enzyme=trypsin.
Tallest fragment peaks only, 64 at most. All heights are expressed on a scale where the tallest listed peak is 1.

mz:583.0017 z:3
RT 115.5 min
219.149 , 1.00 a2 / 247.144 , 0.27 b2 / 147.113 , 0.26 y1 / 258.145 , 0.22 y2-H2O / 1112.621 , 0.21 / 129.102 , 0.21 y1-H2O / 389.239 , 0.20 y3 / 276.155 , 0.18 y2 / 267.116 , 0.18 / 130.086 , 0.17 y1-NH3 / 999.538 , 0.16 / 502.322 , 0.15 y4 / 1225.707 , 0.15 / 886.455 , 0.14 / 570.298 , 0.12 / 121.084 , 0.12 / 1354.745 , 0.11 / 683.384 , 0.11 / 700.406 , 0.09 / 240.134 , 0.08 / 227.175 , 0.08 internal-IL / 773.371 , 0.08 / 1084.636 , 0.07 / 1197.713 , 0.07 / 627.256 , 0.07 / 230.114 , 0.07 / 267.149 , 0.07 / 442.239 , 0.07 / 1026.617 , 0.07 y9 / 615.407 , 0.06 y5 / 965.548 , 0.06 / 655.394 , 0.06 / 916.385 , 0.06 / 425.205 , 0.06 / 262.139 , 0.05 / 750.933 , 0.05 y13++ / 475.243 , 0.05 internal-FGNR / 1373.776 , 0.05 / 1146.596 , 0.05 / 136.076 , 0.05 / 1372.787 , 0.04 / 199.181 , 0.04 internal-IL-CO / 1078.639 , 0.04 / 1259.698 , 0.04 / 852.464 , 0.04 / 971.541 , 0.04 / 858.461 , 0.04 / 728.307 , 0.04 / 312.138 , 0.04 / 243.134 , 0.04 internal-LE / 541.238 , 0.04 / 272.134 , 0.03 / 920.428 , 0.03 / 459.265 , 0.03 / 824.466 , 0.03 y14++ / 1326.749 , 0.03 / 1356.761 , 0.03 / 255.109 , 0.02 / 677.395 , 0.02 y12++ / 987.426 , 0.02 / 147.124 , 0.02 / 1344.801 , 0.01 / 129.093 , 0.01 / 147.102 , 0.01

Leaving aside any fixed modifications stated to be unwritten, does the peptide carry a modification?
No, nothing to report.

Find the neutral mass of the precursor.
Result 1745.983 Da; calc: (m/z − 1.00728) × 3.

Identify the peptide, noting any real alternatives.
VFFGNRPSNILLLEK (prob. 99%)

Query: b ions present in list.
b2.

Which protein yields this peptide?
Glucose-6-phosphate isomerase (pgi, O25781, Helicobacter pylori), residues 458 to 472.

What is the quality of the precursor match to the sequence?
Theory gives m/z 583.0016; the error is then +0.2 ppm.